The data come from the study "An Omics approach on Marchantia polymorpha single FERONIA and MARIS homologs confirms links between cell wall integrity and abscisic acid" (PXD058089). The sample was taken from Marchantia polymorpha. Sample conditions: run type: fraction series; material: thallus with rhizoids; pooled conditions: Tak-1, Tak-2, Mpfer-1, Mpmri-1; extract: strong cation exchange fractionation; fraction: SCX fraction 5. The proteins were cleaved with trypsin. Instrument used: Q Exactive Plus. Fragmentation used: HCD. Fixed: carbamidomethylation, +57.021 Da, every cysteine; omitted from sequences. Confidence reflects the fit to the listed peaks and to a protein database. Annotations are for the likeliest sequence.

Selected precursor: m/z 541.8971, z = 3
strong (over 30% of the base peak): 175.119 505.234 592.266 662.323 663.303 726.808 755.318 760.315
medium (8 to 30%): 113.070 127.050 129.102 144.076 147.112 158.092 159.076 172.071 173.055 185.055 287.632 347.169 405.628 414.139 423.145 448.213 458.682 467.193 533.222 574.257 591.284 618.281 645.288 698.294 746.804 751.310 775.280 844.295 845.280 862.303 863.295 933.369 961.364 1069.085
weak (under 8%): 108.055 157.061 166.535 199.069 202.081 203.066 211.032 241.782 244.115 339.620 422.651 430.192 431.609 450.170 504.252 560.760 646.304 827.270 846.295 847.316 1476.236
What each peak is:
a(2) 144.076
y(1)-NH3 158.092
int. AS 159.076
b(2) 172.071
int. GN(+0.98) 173.055
y(1) 175.119
int. DS-H2O 185.055
int. DS 203.066
y(5)-H2O++ 244.115
y(6)-H2O++ 287.632
y(3) 347.169
b(8)-H2O++ 422.651
b(8)-NH3++ 423.145
y(4) 448.213
y(5) 505.234
y(6)-H2O 574.257
y(6) 592.266
y(12)++ 618.281
y(7)-H2O 645.288
y(7) 663.303
y(13)++ 698.294
y(14)++ 726.808
y(15)-NH3++ 746.804
y(15)++ 755.318
b(7) 775.280
b(8)-H2O 844.295
b(8)-NH3 845.280
b(8) 862.303
Rank 1: NGGCDRDSVASGTGN(+0.98)R
Reliability: 0.98
Modifications: deamidation on N15
Formula: C59H98N24O28S
Precursor error: -0.5 ppm
Cleavages seen: 12 of 15
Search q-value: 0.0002
Source protein: Uncharacterized protein (AXG93_2193s1040, A0A176VRI4)
Measured neutral mass: 1622.669 Da
Order not shown by the fragments: D5-D7, G14-N15